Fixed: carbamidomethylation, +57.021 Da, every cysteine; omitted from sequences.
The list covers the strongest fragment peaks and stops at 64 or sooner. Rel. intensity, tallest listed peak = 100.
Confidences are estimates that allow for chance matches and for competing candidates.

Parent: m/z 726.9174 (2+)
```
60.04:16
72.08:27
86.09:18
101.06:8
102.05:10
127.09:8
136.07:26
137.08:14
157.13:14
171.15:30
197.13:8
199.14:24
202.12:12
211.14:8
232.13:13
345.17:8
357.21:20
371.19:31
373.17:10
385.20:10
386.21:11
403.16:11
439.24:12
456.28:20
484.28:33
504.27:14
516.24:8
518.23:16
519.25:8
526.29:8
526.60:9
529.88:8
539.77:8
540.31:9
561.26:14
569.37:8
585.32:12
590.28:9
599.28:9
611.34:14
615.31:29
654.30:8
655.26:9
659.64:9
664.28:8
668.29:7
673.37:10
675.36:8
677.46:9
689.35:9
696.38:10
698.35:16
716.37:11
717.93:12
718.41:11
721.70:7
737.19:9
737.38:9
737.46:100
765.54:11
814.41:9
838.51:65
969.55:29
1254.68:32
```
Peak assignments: 72.08 imm V, 86.09 imm L/I, 171.15 a2, 197.13 internal-PV, 199.14 b2, 371.19 b4, 385.20 internal-VGDL, 484.28 b5, 569.37 y5, 615.31 b6, 698.35 b7-H2O, 716.37 b7, 737.46 y7, 838.51 y8, 969.55 y9, 1254.68 y12
Match: VVGDLMTPAPVVVR (confidence 0.90)
PTMs: none | Formula: C65H113N17O18S | Monoisotopic mass: 1451.8170 Da | Precursor error: +2.2 ppm | Explained intensity: 47% | Bond coverage: 6 of 13 | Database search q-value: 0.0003 | Measured neutral mass: 1451.820 Da | Order taken from the database: G3-D4, P8-A9, P10-R14

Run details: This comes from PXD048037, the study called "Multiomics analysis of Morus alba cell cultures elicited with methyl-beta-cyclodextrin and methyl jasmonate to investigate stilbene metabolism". Sample: Morus alba. Experimental condition: material: suspension culture cells; extract: total protein, phenol extraction, tryptic digest. enzyme=trypsin. Data were collected with CID fragmentation on 6550 iFunnel Q-TOF LC/MS.